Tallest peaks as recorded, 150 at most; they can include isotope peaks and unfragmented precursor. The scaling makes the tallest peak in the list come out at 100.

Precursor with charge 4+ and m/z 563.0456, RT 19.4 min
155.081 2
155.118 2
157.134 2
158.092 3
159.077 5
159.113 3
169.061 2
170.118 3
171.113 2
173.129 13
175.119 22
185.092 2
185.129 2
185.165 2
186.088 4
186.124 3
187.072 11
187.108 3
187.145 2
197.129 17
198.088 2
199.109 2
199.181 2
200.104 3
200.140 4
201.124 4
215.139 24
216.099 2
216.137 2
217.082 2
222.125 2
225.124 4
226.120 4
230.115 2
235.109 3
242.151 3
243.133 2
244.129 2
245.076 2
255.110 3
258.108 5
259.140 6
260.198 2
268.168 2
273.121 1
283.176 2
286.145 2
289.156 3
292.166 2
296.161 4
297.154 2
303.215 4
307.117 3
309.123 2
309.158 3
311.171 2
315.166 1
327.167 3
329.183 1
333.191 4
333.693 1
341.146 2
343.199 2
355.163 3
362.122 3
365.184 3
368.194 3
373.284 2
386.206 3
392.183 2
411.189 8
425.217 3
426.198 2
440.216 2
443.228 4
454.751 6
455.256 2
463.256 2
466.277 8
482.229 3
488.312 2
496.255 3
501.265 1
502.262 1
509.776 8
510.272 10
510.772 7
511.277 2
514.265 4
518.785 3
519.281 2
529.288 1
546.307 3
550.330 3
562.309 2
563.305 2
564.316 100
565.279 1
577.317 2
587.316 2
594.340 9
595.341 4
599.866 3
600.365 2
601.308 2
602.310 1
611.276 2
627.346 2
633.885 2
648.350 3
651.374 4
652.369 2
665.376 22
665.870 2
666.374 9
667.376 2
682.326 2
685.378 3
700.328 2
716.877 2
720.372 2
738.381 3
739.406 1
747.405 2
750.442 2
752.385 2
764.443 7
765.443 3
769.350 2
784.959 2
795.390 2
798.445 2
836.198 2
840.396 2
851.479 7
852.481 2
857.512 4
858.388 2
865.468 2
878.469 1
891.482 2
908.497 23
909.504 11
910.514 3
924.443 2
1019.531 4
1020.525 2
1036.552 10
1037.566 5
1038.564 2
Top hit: ELADAKQEGASLQGSVAQYKR [99%]
Calculated monoisotopic mass: 2248.1448 Da; Error: +3.8 ppm; Matched intensity: 55%; Bond coverage: 10 of 20; Organism: Nitrospira moscoviensis; Residues whose order the peaks leave open: E1-L2, A3-L12
Annotated peaks:
ion	m/z
int. LA-28	157.134
y1-17	158.092
int. AS	159.077
int. SV-28	159.113
int. VA	171.113
int. SL-28	173.129
y1	175.119
int. LA	185.129
int. QG	186.088
int. AD	187.072
int. SV	187.108
int. GAS-18	198.088
int. AQ	200.104
int. AK	200.140
int. SL	201.124
a2	215.139
int. GAS	216.099
b2-18	225.124
int. GSV-18	226.120
int. QE-28	230.115
int. LQ	242.151
b2	243.133
int. GSV	244.129
int. QGS-18	255.110
int. QE	258.108
int. QGS	273.121
y4-17^2+	289.156
int. YK	292.166
b3-18	296.161
y2	303.215
int. SLQ-18	311.171
int. DAK	315.166
int. SLQ	329.183
y5^2+	333.191
y5^2+ isotope	333.693
int. KQE-18	368.194
int. KQE	386.206
b4-18	411.189
int. DAKQ	443.228
y8^2+	454.751
y8^2+ isotope	455.256
y3	466.277
b5-18	482.229
y9-18^2+	509.776
y9-17^2+	510.272
y9-17^2+ isotope	510.772
y9-17^2+ 2nd isotope	511.277
y9^2+	518.785
y4-17	577.317
y4	594.340
y4 isotope	595.341
y5-17	648.350
y5	665.376
y5 isotope	666.374
y5 2nd isotope	667.376
b7-18	738.381
y6-17	747.405
y6	764.443
y6 isotope	765.443
y7	851.479
y7 isotope	852.481
y8-17	891.482
y8	908.497
y8 isotope	909.504
y8 2nd isotope	910.514
b9-18	924.443
y9-17	1019.531
y9-17 isotope	1020.525
y9	1036.552

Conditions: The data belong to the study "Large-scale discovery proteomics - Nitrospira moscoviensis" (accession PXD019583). Sample: Nitrospira moscoviensis. Conditions of this sample: strain: M-1; genome: NZ_CP011801.1; material: cells; medium: NOB mineral salts medium with nitrite; setting: membrane bioreactor, steady state; extract: membrane protein fraction (DDM solubilised). Proteins were proteolysed with trypsin. The instrument was Q Exactive.